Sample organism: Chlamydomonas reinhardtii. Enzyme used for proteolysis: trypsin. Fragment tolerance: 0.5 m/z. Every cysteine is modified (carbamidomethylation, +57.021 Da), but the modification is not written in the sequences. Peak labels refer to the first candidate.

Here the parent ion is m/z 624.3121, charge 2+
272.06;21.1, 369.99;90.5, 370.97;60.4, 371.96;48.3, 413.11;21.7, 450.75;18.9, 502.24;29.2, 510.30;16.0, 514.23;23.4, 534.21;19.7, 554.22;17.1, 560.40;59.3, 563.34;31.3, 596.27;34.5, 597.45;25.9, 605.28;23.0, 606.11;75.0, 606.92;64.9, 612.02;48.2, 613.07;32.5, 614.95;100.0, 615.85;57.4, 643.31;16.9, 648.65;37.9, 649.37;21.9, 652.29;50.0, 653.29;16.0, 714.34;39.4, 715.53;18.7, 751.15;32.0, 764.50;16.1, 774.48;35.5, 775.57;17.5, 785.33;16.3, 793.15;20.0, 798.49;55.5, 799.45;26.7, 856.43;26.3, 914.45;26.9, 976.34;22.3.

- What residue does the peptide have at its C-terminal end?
  The residue is arginine (R).

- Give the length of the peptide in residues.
  Number of residues: 11.

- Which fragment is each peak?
  272.06	y(2)
502.24	y(9)^2
514.23	y(4)
534.21	b(5)
605.28	b(6)
614.95	precursor-H2O^2
643.31	y(5)
714.34	y(6)
715.53	y(6) iso1
785.33	y(7)
856.43	y(8)
976.34	b(9)

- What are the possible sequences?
  1. MLM(ox)AAAEELPR - high, 90%
2. M(ox)LMAAAEELPR - very low, 10%